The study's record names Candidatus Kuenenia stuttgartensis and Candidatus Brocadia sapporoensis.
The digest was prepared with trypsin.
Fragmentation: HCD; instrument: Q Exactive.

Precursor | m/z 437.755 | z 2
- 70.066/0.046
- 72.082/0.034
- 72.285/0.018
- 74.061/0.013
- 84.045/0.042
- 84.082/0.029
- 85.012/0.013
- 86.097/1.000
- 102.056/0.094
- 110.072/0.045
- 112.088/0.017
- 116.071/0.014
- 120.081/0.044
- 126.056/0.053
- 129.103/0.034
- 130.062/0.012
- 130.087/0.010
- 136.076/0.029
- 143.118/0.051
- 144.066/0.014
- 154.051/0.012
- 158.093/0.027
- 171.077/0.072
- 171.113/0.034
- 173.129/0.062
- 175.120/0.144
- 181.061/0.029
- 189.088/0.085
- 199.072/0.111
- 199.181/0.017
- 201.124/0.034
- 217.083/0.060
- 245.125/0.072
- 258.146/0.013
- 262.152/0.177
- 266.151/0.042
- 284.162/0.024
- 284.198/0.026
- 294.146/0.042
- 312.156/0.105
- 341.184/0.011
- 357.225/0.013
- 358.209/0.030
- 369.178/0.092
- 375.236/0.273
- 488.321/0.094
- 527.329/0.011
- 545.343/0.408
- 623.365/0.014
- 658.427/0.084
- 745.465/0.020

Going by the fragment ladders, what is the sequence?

The neutral mass of the precursor (m/z 437.755, 2+) is 873.495 Da.

y series, read from the C-terminus, starting from water plus a proton (19.018):
y1 175.120: +156.102 = R
y2 262.152: +87.032 = S
y3 375.236: +113.084 = L/I
y4 488.321: +113.085 = L/I
y5 545.343: +57.022 = G
y6 658.427: +113.084 = L/I
y7 745.465: +87.038 = S
Between the last y ion and the whole peptide (MH+): 129.04 = E

With a calculated mass of 873.492 Da, ESLGLISR is the matched peptide. These steps cannot tell L from I.

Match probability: 99%
Peak annotations: immonium E-H2O = 84.045, immonium L/I = 86.097, a1 = 102.056, immonium R-NH3 = 112.088, int. LG-CO = 143.118, y1-NH3 = 158.093, int. LG = 171.113, int. SL-CO = 173.129, y1 = 175.120, a2 = 189.088, b2-H2O = 199.072, int. SL = 201.124, b2 = 217.083, y2-NH3 = 245.125, int. SLG = 258.146, y2 = 262.152, int. LGL = 284.198, b3-H2O = 312.156, y3-H2O = 357.225, y3-NH3 = 358.209, b4-H2O = 369.178, y3 = 375.236, y4 = 488.321, y5-H2O = 527.329, y5 = 545.343, y6 = 658.427, y7 = 745.465